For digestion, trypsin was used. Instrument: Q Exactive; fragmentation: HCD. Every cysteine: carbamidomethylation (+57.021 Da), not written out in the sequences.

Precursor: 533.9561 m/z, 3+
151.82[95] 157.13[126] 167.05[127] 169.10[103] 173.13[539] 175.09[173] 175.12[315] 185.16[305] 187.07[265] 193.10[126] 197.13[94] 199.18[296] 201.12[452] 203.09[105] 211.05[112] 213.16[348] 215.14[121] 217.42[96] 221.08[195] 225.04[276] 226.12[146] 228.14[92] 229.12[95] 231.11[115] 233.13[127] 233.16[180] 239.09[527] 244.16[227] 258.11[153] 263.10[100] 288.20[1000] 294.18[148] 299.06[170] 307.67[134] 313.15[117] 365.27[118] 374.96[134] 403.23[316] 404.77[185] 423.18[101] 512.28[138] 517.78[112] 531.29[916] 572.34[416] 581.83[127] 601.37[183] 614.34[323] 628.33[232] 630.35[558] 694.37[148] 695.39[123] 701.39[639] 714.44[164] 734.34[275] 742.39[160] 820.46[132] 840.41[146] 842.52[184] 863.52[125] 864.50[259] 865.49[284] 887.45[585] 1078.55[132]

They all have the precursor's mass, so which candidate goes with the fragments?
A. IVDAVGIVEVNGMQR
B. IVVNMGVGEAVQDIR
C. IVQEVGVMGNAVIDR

IVVNMGVGEAVQDIR, choice B. b and y ions matched to peaks: 2 for A, 9 for B and 3 for C.

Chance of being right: 99%
Interpreted peaks:
175.12 → y1
288.20 → y2
403.23 → y3
531.29 → y4
630.35 → y5
701.39 → y6
887.45 → y8
213.16 → b2
614.34 → b6
695.39 → b7-H2O
185.16 → a2
258.11 → GEA internal